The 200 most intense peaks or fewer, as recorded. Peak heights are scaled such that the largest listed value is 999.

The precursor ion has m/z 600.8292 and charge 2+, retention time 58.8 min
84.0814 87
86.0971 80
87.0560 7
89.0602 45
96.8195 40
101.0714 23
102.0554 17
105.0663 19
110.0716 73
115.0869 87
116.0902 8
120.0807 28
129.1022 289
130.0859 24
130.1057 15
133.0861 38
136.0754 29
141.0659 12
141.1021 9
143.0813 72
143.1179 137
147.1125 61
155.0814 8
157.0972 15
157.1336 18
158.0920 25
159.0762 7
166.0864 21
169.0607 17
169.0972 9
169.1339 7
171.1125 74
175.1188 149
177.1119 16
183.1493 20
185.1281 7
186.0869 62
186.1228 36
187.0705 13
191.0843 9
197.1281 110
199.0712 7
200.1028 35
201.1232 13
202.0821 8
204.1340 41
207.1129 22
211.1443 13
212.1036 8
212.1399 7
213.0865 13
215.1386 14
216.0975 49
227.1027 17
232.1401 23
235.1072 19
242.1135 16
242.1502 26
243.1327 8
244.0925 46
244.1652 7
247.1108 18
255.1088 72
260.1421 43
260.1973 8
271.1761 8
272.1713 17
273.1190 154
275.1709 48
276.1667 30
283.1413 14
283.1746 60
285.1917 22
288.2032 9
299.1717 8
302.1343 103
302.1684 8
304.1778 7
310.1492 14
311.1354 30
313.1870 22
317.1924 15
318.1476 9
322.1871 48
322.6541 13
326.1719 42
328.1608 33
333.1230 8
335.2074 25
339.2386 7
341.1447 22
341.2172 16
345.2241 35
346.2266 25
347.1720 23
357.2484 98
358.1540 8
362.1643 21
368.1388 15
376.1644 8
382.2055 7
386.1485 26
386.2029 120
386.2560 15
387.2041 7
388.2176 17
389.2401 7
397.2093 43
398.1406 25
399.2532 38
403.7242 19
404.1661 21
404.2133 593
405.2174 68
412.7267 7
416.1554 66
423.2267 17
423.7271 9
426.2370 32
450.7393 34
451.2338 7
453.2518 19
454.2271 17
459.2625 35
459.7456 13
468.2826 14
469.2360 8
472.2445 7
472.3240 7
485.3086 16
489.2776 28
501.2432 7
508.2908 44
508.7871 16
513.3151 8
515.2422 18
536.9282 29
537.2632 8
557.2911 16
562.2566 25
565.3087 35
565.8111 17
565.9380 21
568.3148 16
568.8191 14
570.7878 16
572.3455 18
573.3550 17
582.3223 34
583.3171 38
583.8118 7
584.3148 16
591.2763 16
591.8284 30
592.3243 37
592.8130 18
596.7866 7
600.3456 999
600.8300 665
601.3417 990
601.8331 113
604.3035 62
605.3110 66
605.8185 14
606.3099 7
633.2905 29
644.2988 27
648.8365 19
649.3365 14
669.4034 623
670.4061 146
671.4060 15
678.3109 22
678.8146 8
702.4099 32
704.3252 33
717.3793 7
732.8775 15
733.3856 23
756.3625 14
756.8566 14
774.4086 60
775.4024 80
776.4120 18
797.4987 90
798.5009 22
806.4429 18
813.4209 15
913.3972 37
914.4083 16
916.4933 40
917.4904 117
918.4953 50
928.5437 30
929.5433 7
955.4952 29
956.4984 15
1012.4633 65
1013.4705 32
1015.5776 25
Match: ANSMKPLAAAAR
P(correct): 0.99
Molecular formula: C50H89N17O15S
Precursor mass error: -0.5 ppm
Matched intensity: 27%
Cleavages seen: 11 of 11
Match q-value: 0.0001
Observed mass: 1199.644 Da
Order not fixed by the main ion series: none
Peak assignments: precursor^2+ (600.8300), y7 (669.4034), b3 (273.1190), y1 (175.1188), y7 isotope (670.4061), y8 (797.4987), immonium K-NH3 (84.0814), immonium L/I (86.0971), b3-H2O (255.1088), b2 (186.0869), y10^2+ (508.2908), y8^2+ (399.2532), precursor-NH3^2+ (592.3243), y5 (459.2625), y11^2+ (565.3087), y9 (928.5437), precursor-H2O^2+ (591.8284), b10 (955.4952), b4-H2O (386.1485), a2 (158.0920), y7^2+ (335.2074), y10 (1015.5776), internal-SMK (347.1720), y8 isotope (798.5009), b4 (404.1661), y6 (572.3455), b2-NH3 (169.0607), y11^2+ isotope (565.8111), b10 isotope (956.4984), b8 (813.4209), y7 2nd isotope (671.4060), y3 (317.1924), internal-NSM (333.1230), a4 (376.1644), immonium N (87.0560), y9 isotope (929.5433), internal-KPL (339.2386)

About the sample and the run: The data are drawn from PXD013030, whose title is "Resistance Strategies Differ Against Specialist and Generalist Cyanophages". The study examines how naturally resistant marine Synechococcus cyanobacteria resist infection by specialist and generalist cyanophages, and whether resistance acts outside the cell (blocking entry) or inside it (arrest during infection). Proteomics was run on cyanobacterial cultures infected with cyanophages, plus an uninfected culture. Recorded for this sample: organism: Synechococcus; treatment: uninfected. The proteins underwent trypsin digestion. MS2 spectra: HCD, acquired on Q Exactive.